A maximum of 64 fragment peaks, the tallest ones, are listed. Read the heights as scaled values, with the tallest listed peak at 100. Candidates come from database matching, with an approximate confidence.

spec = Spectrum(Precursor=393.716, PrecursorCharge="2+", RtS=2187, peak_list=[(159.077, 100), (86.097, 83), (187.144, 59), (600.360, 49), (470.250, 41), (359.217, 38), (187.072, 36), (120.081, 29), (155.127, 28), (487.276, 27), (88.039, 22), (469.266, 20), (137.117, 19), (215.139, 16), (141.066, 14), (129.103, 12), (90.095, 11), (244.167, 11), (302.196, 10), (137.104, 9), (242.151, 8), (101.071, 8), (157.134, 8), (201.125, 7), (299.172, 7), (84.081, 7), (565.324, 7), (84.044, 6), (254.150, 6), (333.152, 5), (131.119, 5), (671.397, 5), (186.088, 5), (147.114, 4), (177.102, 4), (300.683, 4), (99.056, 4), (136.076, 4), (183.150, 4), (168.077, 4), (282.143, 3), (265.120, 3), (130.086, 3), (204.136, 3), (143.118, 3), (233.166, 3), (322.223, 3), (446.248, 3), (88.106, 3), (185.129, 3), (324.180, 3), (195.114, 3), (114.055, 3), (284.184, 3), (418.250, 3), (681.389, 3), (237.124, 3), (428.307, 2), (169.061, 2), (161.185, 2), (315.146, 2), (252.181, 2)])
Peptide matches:
1. DALQGFK(+8.01) (99%)
Modified residues: a heavy SILAC label on K7 | Molecular formula: C29[13C]6H55N7[15N]2O11 | Theoretical neutral mass: 785.4163 Da | Bond coverage: 6 of 6 | Order taken from the database: none
Labelled peaks:
| m/z | ion |
|---|---|
| 159.077 | a2 |
| 86.097 | imm L/I |
| 600.360 | y5 |
| 470.250 | y4-NH3 |
| 359.217 | y3 |
| 187.072 | b2 |
| 120.081 | imm F |
| 155.127 | y1 |
| 487.276 | y4 |
| 88.039 | a1 |
| 469.266 | y4-H2O |
| 137.117 | y1-H2O |
| 302.196 | y2 |
| 242.151 | internal LQ |
| 101.071 | imm Q |
| 157.134 | internal AL-CO |
| 299.172 | internal LQG |
| 84.044 | imm Q-NH3 |
| 671.397 | y6 |
| 186.088 | internal QG |
| 300.683 | y5²⁺ |
| 282.143 | b3-H2O |
| 185.129 | internal AL |
| 284.184 | y2-H2O |
| 169.061 | b2-H2O |

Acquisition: This sample is of Homo sapiens origin. Enzymatic digestion was performed using trypsin. How were the spectra acquired? On Q Exactive Plus, using HCD.